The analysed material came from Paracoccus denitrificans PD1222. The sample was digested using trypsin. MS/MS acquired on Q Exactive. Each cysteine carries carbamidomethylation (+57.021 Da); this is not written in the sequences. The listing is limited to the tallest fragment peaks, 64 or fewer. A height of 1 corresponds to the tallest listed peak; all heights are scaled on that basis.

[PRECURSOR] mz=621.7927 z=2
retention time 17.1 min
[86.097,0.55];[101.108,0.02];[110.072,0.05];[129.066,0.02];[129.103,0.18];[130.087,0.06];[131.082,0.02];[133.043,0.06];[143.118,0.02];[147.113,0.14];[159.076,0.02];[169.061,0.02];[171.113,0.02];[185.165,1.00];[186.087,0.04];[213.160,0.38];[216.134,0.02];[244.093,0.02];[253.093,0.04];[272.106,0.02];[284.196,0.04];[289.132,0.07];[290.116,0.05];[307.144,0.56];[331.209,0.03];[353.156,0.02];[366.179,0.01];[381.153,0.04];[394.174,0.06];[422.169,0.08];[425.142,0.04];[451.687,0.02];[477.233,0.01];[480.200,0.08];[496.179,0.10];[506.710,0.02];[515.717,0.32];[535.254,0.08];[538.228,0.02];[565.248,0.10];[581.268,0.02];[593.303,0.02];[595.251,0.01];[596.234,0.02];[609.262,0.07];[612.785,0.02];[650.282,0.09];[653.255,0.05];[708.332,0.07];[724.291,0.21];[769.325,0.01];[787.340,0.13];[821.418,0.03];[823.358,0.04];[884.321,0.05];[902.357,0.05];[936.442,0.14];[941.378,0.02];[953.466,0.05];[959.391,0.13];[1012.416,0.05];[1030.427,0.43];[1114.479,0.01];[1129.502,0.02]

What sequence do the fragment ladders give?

The precursor ion (m/z 621.7927, charge 2+) has a neutral mass of 1241.571 Da.

y ions read from the C-terminal end; the starting point is water plus a proton (19.018):
y1 147.113: +128.095 = K
y2 307.144: +160.031 = C(+57.02)
y3 422.169: +115.025 = D
y4 535.254: +113.085 = L/I
y5 650.282: +115.028 = D
y6 787.340: +137.058 = H
y8 959.391: +172.051 = tentatively D + G, order unknown
y9 1030.427: +71.036 = A
y10 1129.502: +99.075 = V
What remains between the final y ion and the whole peptide (MH+)? 113.08 = L/I

For the b series, read from the N-terminus and start from a proton (1.007):
b2 213.160: +212.153 = tentatively L/I + V, order unknown
b3 284.196: +71.036 = A
b(n) 593.303: +309.107 = unidentified residues
b(n) 708.332: +115.029 = D
b(n) 821.418: +113.086 = L/I
b(n) 936.442: +115.024 = D
What remains between the final b ion and the whole peptide (MH+, less water)? 288.13 = tentatively C(+57.02) + K, order unknown

These steps get as far as LVA[172.051 Da]HDLDCK, leaving the gaps open. Any L could be I.

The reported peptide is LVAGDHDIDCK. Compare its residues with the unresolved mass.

The gap of 172.051 is GD, calculated 172.048.
Whole peptide: calculated 1241.571 Da, measured 1241.571.

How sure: 0.99
Fragment ions:
- 147.113: y1
- 307.144: y2
- 422.169: y3
- 535.254: y4
- 650.282: y5
- 787.340: y6
- 394.174: y6^2+
- 451.687: y7^2+
- 959.391: y8
- 480.200: y8^2+
- 1030.427: y9
- 515.717: y9^2+
- 1129.502: y10
- 565.248: y10^2+
- 213.160: b2
- 284.196: b3
- 593.303: b6
- 708.332: b7
- 821.418: b8
- 936.442: b9
- 129.103: y1-18
- 130.087: y1-17
- 289.132: y2-18
- 290.116: y2-17
- 769.325: y6-18
- 941.378: y8-18
- 1012.416: y9-18
- 506.710: y9-18^2+
- 185.165: a2
- 612.785: precursor-18^2+
- 129.066: AG internal
- 143.118: VA-28 internal
- 171.113: VA internal
- 244.093: AGD internal
- 253.093: DH internal
- 366.179: HDI internal
- 381.153: AGDH internal
- 425.142: GDHD internal
- 86.097: imm(L/I)
- 101.108: imm(K)
- 110.072: imm(H)
- 133.043: imm(C(cam))